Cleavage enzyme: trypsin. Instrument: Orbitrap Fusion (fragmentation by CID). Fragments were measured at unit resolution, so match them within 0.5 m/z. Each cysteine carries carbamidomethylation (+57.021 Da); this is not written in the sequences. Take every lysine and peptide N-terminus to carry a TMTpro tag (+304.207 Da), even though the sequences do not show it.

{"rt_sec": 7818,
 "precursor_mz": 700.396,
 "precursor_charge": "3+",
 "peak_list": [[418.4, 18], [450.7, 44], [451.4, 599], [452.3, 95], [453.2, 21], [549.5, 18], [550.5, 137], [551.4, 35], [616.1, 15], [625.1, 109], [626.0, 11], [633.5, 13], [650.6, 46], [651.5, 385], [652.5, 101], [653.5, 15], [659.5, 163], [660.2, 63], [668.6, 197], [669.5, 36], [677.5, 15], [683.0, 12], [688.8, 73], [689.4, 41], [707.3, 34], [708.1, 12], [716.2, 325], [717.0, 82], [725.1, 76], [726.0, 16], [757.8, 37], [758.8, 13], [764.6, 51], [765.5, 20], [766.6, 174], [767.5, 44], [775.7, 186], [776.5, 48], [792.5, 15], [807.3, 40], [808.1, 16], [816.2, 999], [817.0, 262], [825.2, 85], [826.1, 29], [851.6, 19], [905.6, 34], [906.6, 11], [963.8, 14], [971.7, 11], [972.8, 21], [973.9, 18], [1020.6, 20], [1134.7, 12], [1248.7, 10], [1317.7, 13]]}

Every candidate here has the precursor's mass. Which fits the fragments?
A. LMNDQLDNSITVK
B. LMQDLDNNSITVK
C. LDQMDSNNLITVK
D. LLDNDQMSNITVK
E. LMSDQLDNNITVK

Choice B, LMQDLDNNSITVK. Matched b and y ions per candidate: 11 for A, 14 for B, 6 for C, 6 for D and 7 for E.

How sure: 99%
Assignments: 451.4 y1+; 452.3 y1+ isotope; 550.5 y2+; 551.4 y2+ isotope; 625.1 b8++; 651.5 y3+; 652.5 y3+ isotope; 659.5 b3-H2O+ or b9-H2O++; 668.6 b9++; 716.2 b10-H2O++; 725.1 b10++; 764.6 y4+; 765.5 y4+ isotope; 766.6 b11-H2O++; 775.7 b11++; 816.2 b12-H2O++; 825.2 b12++; 905.6 b5+; 906.6 b5+ isotope